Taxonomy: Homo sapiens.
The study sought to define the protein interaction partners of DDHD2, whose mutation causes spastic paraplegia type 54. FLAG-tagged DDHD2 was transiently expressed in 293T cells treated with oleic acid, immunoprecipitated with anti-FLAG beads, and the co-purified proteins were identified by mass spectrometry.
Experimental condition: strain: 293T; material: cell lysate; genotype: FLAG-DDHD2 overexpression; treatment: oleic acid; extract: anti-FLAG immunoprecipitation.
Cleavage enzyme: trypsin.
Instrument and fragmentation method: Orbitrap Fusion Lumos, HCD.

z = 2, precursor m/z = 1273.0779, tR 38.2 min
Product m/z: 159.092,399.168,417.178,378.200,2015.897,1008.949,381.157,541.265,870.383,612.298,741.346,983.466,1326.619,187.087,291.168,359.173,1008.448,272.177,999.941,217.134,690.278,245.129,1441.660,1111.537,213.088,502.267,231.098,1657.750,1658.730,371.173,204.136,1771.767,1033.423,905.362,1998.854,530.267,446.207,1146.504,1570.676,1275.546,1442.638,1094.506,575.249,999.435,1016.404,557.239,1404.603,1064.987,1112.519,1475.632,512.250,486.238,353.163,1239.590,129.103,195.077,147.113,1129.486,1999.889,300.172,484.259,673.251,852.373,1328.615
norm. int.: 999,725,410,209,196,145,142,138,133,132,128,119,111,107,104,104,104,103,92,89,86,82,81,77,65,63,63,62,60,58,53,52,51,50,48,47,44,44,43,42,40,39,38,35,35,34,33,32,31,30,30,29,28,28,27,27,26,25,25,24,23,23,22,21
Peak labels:
y1 +K 147.11
y2 +G 204.14
y3 +S 291.17
y4 +S 378.20
y5 +Y 541.27
y6 +A 612.30
y7 +E 741.35
y8 +E 870.38
y9 +L 983.47
y10 +Q 1111.54
y11 +Q 1239.59
y12 +S 1326.62
y13 +D 1441.66
y14 +E 1570.68
y15 +S 1657.75
y16 +N 1771.77
y18 +PF 2015.90
y18²⁺ 1008.45
y19²⁺ +I 1064.99
b2 +ET 231.10
b3 +W 417.18
b4 +I 530.27
y1-H2O 129.10
y8-H2O 852.37
y10-NH3 1094.51
y18-NH3 1998.85
y18-H2O²⁺ 999.44
y18-NH3²⁺ 999.94
b2-H2O 213.09
b3-H2O 399.17
b4-H2O 512.25
b14-NH3 1658.73
a4 502.27
int PF-CO 217.13
int PF 245.13
int WI-CO 272.18
int WI 300.17
int PFN 359.17
int PFNS 446.21
int PFNSE 575.25
int PFNSED 690.28
imm. W 159.09
y18²⁺+i 1008.95
Candidate: ETWIPFNSEDSQQLEEAYSSGK
Est. probability: 0.99
PTMs: none | Formula: C111H161N27O42 | Mass error: +4.7 ppm | Explained intensity: 85% | Backbone bonds with an ion: 19 of 21 | Protein's organism: Homo sapiens | Observed mass: 2544.141 Da | Residues the ladder does not order: E1-T2, P5-F6